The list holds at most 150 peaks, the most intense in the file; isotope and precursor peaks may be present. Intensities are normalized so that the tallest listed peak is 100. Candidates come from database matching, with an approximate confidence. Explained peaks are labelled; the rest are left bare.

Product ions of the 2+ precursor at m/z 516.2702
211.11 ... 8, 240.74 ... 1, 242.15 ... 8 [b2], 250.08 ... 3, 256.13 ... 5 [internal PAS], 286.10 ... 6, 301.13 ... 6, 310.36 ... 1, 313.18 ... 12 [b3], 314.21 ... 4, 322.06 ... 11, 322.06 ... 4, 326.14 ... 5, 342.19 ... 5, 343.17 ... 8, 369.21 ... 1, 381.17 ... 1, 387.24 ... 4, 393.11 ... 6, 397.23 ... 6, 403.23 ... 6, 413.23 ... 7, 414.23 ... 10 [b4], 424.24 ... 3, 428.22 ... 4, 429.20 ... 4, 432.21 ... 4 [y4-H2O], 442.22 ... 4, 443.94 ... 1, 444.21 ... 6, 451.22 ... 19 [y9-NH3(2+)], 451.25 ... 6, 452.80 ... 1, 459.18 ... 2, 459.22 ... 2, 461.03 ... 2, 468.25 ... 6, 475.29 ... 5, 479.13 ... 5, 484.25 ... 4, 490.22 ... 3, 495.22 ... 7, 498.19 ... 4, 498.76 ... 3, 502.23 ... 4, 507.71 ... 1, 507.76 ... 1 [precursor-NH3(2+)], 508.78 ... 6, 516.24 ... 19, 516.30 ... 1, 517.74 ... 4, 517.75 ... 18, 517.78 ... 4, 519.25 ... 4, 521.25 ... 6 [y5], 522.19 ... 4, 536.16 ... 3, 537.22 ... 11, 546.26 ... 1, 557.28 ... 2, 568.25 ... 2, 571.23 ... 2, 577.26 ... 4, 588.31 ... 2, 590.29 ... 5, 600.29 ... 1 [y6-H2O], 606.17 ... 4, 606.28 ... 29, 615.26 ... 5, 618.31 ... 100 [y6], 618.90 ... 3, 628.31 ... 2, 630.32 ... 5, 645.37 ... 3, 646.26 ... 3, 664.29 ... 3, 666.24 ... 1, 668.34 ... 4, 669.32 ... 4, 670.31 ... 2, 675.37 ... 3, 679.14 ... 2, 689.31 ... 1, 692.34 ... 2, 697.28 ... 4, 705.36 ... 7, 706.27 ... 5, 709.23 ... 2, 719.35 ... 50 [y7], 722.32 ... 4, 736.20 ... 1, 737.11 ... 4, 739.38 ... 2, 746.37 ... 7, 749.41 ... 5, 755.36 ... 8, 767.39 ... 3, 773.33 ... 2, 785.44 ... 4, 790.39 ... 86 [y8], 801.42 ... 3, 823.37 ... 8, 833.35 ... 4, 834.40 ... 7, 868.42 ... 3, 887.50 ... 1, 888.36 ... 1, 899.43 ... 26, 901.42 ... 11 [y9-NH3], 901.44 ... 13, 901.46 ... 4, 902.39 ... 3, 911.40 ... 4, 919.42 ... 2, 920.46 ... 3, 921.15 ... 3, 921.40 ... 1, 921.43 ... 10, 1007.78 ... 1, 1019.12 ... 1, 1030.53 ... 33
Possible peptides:
  LQATPASSEK (prob. 90%)
Modifications: none
Elemental formula: C43H74N12O17
Precursor error: -3.5 ppm
Protein's organism: Saccharomyces cerevisiae
Order not shown by the fragments: L1-Q2, A6-K10

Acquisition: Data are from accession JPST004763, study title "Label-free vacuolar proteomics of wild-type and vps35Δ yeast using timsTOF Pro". Species: Saccharomyces cerevisiae. The sample: strain: BY4741; material: isolated vacuoles; genotype: vps35 deletion; time: stationary phase. The peptides result from digestion with trypsin. Instrument: timsTOF Pro.